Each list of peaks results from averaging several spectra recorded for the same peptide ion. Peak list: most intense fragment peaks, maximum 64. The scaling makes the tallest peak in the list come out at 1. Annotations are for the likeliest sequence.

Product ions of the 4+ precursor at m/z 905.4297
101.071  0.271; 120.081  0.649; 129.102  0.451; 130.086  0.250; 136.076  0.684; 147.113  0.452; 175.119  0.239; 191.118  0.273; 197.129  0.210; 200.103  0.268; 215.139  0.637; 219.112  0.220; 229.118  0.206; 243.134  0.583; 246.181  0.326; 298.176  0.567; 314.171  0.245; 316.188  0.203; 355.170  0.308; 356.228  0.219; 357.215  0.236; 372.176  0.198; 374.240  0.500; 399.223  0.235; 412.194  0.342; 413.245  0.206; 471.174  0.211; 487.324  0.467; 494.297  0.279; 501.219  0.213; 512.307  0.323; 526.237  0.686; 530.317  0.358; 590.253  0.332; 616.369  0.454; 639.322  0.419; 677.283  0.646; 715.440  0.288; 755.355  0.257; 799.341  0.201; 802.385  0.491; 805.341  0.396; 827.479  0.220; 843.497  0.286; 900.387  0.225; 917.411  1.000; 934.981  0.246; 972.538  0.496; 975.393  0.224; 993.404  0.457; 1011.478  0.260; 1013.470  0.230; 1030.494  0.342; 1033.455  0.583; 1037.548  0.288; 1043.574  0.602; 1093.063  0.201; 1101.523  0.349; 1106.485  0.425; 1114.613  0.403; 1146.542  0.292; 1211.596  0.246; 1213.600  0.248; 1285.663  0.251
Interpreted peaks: {"y8": 917.411, "y5": 526.237, "immonium Y": 136.076, "immonium F": 120.081, "a2": 215.139, "b2": 243.134, "int(ITT-H2O)": 298.176, "y7": 802.385, "b8": 993.404, "b9": 1106.485, "y6": 639.322, "y10": 1101.523, "y4": 412.194, "y9": 1030.494, "y3": 355.170, "immonium Q": 101.071, "y2-H2O": 200.103, "y9-NH3": 1013.470, "y8-NH3": 900.387, "b8-H2O": 975.393, "b4": 501.219, "int(PDEE)": 471.174, "int(ITT)": 316.188, "b3": 372.176}
Top candidate: LEEEFDTEIPDEEAEKITTVQAAIDYINGHQA
Certainty: 0.90
Could also be: none close
Calculated monoisotopic mass: 3617.6897 Da
Intensity explained: 44%
Backbone bonds with an ion: 13 of 31
Protein's organism: Escherichia coli

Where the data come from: The sample was sourced from Escherichia coli. The data were collected using HCD fragmentation.